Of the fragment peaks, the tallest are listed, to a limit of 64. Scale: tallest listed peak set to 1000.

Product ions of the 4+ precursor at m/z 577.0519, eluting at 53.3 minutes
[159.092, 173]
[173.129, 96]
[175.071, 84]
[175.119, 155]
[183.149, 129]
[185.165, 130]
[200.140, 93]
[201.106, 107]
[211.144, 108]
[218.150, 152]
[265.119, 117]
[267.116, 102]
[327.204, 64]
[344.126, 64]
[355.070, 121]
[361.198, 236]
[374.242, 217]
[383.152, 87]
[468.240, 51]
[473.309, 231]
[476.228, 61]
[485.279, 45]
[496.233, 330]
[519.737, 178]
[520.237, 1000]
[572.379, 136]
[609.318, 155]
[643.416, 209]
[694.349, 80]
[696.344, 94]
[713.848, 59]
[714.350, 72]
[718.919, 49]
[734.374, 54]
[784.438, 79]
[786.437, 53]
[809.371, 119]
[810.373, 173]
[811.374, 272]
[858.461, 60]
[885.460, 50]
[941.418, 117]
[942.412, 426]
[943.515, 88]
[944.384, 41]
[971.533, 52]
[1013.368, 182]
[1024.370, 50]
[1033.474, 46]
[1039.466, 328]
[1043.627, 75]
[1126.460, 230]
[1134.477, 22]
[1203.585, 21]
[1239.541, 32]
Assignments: 218.150 = y_2, 374.242 = y_4, 473.309 = y_5, 572.379 = y_6, 643.416 = y_7, 1043.627 = y_11, 175.071 = b_2, 1134.477 = b_10, 200.140 = y_2-H2O
Sequence: SSENIDKDMNKGPFVAVVGVAK (90%)
Modified residues: none | Formula: C100H165N27O33S | Calculated mass: 2304.1784 Da | Intensity explained: 16% | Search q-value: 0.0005 | Protein match: MORC family CW-type zinc finger protein 4 (Morc4, Q8BMD7) | Position in protein: 672-693 | Observed mass: 2304.178 Da

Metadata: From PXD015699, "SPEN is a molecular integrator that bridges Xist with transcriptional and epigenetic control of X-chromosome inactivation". The sample was prepared from Mus musculus. Proteins were cut into peptides with trypsin. Instrument: Q Exactive HF-X; fragmentation: HCD.